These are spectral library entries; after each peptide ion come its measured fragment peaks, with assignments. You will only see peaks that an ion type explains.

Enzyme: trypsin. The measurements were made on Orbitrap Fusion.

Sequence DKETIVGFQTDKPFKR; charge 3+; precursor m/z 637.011
175.119	186	y1+
226.118	340	b2-H2O+
240.134	68	int(KE-H2O)
244.129	242	b2+
258.144	92	int(KE)
338.219	131	y5++
355.162	141	b3-H2O+
373.174	196	b3+
547.334	314	y4+
569.293	89	b5-H2O+
583.819	160	y9++
587.307	108	b5+
598.669	282	y15+++
612.330	444	y10++
631.007	317	prec-H2O+++
661.866	714	y11++
675.433	228	y5+
718.409	359	y12++
768.930	737	y13++
790.451	92	y6+
824.444	217	y14-H2O++
833.452	999	y14++
891.506	256	y7+
1019.555	81	y8+
1223.654	123	y10+
Probability: 99%

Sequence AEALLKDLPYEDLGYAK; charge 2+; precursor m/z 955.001
201.086	153	b2+
218.150	231	y2+
272.124	722	b3+
357.213	331	a4+
385.208	821	b4+
438.234	284	y4+
470.297	226	a5+
498.289	307	b5+
551.319	490	y5+
618.273	244	int(PYEDL)
666.346	230	y6+
706.356	175	y12++
741.417	338	b7+
854.494	623	b8+
854.964	307	y15++
958.452	172	y8+
1055.509	999	y9+
1168.598	433	y10+
1283.615	673	y11+
1411.708	616	y12+
1524.781	228	y13+
Probability: 99%

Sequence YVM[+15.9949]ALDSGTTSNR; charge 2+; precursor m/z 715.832
136.075	211	Imm-Y
175.119	80	y1+
235.143	421	a2+
263.138	166	b2+
332.163	141	int(M[+15.9949]AL)
410.174	409	b3+
447.189	71	int(M[+15.9949]ALD)
477.238	52	y4+
481.211	257	b4+
552.768	73	y11-CH4SO++
566.301	83	a5+
584.766	188	y11++
594.297	63	b5+
635.307	295	y6+
683.830	120	prec-CH4SO++
722.342	474	y7+
837.368	999	y8+
950.450	441	y9+
1021.490	611	y10+
1104.523	136	y11-CH4SO+
1168.523	225	y11+
Probability: 99%

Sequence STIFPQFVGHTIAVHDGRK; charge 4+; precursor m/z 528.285
161.091	130	a2+
171.075	58	b2-H2O+
187.143	69	int(TI-CO)
189.086	179	b2+
198.122	42	int(PQ-CO)
215.137	44	int(TI)
226.117	218	int(PQ)
233.164	194	int(IF-CO)
261.158	60	int(IF)
284.160	322	b3-H2O+
302.170	54	b3+
306.664	59	y5++
360.235	105	y3+
373.185	93	int(FPQ)
498.779	69	y9++
523.780	73	prec-H2O++++
524.032	75	prec-NH3++++
554.634	999	y15+++
567.310	57	y10++
586.813	43	y11-H2O++
595.822	192	y11++
603.656	354	y16+++
612.321	149	y5+
645.356	240	y12++
709.885	86	y13-H2O++
710.377	58	y13-NH3++
711.386	128	y6+
718.891	547	y13++
765.396	49	y7-NH3+
773.915	79	y14-H2O++
774.412	153	y14-NH3++
782.425	201	y7+
822.446	49	y15-H2O++
831.446	416	y15++
895.510	99	y8+
996.558	63	y9+
Probability: 99%

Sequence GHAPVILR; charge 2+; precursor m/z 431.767
110.071	37	Imm-H
167.092	180	a2+
175.119	151	y1+
195.087	999	b2+
197.128	74	int(PV)
199.180	249	int(IL-CO)
209.103	30	int(HA)
227.175	88	int(IL)
238.129	27	a3+
248.114	124	b3-H2O+
266.124	438	b3+
310.212	44	int(PVI)
403.254	36	y7++
500.355	29	y4+
580.381	44	y5-NH3+
597.407	983	y5+
668.444	669	y6+
Probability: 99%

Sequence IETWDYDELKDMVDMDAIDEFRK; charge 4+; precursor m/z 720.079
159.091	290	Imm-W
215.139	999	a2+
243.134	672	b2+
260.140	350	int(TW-CO)
288.134	306	int(TW)
403.161	208	int(TWD)
404.224	154	y6++
439.743	180	y7++
562.774	144	y9++
579.322	166	y4+
620.281	122	y10++
694.355	673	y5+
745.013	160	y18+++
783.359	233	y19+++
792.862	132	y13++
807.436	377	y6+
856.915	245	y14++
878.474	189	y7+
879.065	375	y21+++
913.434	157	y15++
993.503	281	y8+
1035.478	188	y17++
1117.024	182	y18++
1124.540	138	y9+
1174.526	508	y19++
1239.571	289	y10+
Probability: 99%